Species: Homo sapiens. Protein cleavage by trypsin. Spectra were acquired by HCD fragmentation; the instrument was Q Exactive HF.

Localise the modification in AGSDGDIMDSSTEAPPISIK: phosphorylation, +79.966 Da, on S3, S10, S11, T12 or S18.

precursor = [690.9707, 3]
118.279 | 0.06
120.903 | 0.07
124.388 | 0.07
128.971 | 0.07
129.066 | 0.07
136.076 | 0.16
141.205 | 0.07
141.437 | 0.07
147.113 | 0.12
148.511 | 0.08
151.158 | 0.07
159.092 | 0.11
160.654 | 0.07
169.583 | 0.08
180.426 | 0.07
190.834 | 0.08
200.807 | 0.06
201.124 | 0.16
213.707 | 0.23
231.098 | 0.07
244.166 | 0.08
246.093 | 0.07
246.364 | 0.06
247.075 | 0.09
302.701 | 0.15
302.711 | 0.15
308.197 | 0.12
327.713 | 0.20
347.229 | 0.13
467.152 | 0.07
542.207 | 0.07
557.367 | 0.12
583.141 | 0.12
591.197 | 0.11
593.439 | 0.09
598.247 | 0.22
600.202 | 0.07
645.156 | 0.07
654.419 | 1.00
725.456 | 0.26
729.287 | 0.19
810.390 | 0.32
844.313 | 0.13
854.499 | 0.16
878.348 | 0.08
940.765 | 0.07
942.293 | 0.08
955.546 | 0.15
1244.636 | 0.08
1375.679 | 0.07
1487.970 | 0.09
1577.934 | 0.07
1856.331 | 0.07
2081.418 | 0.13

S3 is the site: AGS[+79.9663]DGDIMDSSTEAPPISIK. Fits S3, not S10: b6 at 583.141, b9 at 942.293 and y12 at 1244.636. S3 accounts for b6 at 583.141, b9 at 942.293 and y12 at 1244.636, which S11 cannot do. b6 at 583.141, b9 at 942.293 and y9 at 955.546 can be explained by S3 but not by T12.

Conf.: firm
Fragment annotation: b2 = 129.066; y1 = 147.113; internal IS = 201.124; internal TE = 231.098; internal MD = 247.075; internal PPI = 308.197; y6++ = 327.713; y3 = 347.229; y5 = 557.367; b6 = 583.141; b7-H3PO4 = 598.247; y6 = 654.419; y7 = 725.456; b8-H3PO4 = 729.287; b9-H3PO4 = 844.313; y8 = 854.499; b9 = 942.293; y9 = 955.546; y12 = 1244.636; y13 = 1375.679